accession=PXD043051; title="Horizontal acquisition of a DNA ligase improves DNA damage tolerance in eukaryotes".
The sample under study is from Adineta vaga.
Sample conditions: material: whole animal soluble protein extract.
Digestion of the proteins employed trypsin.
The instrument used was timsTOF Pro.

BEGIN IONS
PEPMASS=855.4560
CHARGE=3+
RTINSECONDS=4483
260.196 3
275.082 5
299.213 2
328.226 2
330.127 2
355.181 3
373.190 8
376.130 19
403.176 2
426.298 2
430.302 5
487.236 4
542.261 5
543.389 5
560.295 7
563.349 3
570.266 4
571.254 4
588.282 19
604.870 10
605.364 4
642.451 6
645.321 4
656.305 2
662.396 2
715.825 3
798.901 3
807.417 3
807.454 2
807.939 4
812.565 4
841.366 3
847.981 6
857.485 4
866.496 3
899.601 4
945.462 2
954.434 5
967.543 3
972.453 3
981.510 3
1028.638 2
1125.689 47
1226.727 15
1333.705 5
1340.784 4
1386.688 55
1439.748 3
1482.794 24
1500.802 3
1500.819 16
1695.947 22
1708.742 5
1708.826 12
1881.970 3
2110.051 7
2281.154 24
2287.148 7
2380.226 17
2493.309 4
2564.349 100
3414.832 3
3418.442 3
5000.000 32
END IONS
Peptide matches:
#1 ALVGLTHELREDFDTALQGTHLK 90%
Molecular formula: C113H182N32O36
Mass error: +2.6 ppm
Share of listed intensity explained: 27%
Observed mass: 2563.346 Da
Order not fixed by the main ion series: G4-D14, T15-L17, Q18-H21, L22-K23
Fragment ions: p 2564.349 | y20 2281.154 | y21 2380.226 | b21-H2O 2287.148 | y22 2493.309 | y2 260.196 | b14++ 798.901 | b17 1881.970